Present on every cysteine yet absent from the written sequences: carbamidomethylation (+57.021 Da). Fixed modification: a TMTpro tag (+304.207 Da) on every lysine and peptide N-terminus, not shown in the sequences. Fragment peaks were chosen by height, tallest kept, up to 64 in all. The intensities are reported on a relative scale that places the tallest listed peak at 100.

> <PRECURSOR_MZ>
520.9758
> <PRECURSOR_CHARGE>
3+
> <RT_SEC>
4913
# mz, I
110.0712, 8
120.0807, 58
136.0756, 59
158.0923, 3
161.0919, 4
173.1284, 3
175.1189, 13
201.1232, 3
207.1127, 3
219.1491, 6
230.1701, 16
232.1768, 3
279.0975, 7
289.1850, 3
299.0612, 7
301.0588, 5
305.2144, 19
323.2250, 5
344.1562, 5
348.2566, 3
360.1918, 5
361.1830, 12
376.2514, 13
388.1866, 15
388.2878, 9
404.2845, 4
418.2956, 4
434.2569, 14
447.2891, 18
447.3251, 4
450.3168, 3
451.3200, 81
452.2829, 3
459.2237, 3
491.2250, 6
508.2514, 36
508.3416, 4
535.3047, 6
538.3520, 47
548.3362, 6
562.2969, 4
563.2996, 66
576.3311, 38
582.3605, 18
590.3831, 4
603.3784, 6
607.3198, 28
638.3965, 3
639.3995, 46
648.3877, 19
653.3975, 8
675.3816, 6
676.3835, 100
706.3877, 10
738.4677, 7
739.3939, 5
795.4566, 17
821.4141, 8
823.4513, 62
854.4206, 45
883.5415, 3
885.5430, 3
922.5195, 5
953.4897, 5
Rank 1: EELFVTSK [almost certain, 99%]
Elemental formula: C59[13C]14H119N11[15N]4O21; Monoisotopic mass: 1559.9056 Da; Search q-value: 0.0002; Measured neutral mass: 1559.906 Da
Peak annotations:
m/z 120.08: immonium F
m/z 173.13: int(VT-CO)
m/z 201.12: int(VT)
m/z 305.21: whole tag
m/z 434.26: b1+
m/z 451.32: y1+
m/z 535.30: a2+
m/z 538.35: y2+
m/z 563.30: b2+
m/z 639.40: y3+
m/z 648.39: a3+
m/z 676.38: b3+
m/z 738.47: y4+
m/z 795.46: a4+
m/z 823.45: b4+
m/z 885.54: y5+
m/z 922.52: b5+

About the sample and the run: This sample is of Mus musculus origin. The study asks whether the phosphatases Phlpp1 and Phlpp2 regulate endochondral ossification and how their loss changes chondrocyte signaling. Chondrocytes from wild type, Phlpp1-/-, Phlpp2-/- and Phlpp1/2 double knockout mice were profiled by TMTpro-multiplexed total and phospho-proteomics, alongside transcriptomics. The sample: material: chondrocytes; extract: total protein (unenriched); fraction: 06. Digestion was done with trypsin. The mass spectrometer used for acquisition was Orbitrap Fusion Lumos.